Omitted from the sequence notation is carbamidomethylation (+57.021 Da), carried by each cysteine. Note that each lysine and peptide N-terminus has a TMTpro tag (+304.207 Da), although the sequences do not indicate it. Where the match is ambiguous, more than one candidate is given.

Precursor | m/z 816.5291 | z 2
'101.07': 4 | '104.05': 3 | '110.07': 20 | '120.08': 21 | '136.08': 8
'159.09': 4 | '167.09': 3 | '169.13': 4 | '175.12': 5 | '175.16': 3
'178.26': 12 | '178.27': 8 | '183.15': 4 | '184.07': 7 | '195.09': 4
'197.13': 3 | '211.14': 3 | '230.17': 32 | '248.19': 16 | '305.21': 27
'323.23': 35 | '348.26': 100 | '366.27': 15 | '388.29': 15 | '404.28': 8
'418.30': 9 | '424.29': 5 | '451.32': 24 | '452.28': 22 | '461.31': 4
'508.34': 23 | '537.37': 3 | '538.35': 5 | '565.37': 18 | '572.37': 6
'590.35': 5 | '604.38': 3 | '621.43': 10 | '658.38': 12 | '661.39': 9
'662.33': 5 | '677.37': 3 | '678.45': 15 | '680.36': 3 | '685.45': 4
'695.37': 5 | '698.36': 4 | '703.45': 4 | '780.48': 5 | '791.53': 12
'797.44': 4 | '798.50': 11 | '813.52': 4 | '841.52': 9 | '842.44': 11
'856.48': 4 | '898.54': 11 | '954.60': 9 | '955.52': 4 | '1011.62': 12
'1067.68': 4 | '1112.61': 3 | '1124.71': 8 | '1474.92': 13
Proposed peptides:
  FILYGLIGK (0.90)
Modified residues: only the fixed ones
Formula: C68[13C]14H132N12[15N]4O17
Precursor error: +7.9 ppm
Intensity explained: 36%
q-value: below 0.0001
Organism: Mus musculus
Order not shown by the fragments: none
Ions assigned: y1 = 451.32, y2 = 508.34, y3 = 621.43, y5 = 791.53, y6 = 954.60, y7 = 1067.68, b1 = 452.28, b2 = 565.37, b3 = 678.45, b4 = 841.52, b5 = 898.54, b6 = 1011.62, b7 = 1124.71, a1 = 424.29, a2 = 537.37, a4 = 813.52, immonium F = 120.08, immonium Y = 136.08, tag ion = 305.21

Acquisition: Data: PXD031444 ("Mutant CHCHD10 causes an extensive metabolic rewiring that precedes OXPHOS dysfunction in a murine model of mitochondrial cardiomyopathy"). The sample was taken from Mus musculus. Sample details: material: heart. Proteolysis was carried out with trypsin. Acquisition: HCD on Orbitrap Fusion Lumos.